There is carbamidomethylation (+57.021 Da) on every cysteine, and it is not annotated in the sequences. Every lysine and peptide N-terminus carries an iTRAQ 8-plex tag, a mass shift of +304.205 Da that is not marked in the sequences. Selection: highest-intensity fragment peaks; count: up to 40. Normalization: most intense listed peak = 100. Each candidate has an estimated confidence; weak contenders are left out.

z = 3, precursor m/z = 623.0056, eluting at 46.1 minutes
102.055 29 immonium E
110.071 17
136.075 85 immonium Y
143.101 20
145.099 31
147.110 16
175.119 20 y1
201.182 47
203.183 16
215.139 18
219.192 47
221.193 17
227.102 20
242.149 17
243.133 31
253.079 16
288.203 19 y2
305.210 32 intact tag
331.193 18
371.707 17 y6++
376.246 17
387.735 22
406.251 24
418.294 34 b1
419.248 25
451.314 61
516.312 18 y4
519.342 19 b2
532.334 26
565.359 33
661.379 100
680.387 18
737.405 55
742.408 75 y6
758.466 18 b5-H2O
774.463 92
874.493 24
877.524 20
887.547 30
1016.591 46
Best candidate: ITLGSYADPEVEIR
Est. probability: 0.90
Other possibilities: nothing close
Molecular formula: C76[13C]7H135N20[15N]O27; Calculated monoisotopic mass: 1866.0041 Da; Precursor mass error: -4.9 ppm; Bond coverage: 6 of 13; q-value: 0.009; Protein match: Glycoside hydrolase family 31 TIM barrel domain-containing protein (C7M84_007924, A0A3R7M6W2); Residues: 108-121; Species: Penaeus vannamei; Observed mass: 1865.995 Da

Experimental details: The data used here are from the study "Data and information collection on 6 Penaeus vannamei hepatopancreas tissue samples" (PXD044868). The specimen is from Penaeus vannamei. The sample: material: hepatopancreas; treatment: white spot syndrome virus infection; time: 12 h post infection. Digestion was done with trypsin. MS instrument: Q Exactive HF.